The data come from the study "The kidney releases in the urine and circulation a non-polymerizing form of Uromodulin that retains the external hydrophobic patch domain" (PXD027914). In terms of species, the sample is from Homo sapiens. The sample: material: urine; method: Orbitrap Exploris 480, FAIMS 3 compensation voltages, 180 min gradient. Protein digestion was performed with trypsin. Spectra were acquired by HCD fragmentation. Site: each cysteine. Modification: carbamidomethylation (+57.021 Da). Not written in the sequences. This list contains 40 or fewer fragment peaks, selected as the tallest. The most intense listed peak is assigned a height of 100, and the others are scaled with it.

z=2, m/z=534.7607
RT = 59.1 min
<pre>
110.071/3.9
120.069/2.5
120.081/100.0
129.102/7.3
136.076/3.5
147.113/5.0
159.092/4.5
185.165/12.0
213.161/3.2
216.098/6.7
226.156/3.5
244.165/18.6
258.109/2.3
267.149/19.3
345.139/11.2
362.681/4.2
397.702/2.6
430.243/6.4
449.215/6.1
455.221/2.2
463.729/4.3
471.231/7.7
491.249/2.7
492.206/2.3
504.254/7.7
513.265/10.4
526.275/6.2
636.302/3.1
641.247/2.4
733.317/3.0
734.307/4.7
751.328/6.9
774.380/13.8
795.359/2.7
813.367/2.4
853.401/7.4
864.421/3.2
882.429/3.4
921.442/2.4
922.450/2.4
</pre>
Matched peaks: y1 +K at 147.113; y2 +P at 244.165; y3 +W at 430.243; y6 +SQE at 774.380; y7 +F at 921.442; y1-18 at 129.102; y2-18 at 226.156; a2 at 267.149; int(SQ) at 216.098; int(QE) at 258.109; int(SQE) at 345.139; int(FSQE) at 492.206; imm(F) at 120.081; imm(W) at 159.092; y7+i at 922.450
Candidate: FFSQEWPK
Conf.: secure, 99%
Chemical formula: C53H69N11O13
Calculated mass: 1067.5076 Da
Precursor mass error: -0.7 ppm
Intensity explained: 63%
Bond coverage: 5 of 7
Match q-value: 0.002
Precursor neutral mass: 1067.507 Da
Specificity: one end was not made by the enzyme
Order not fixed by the main ion series: S3-E5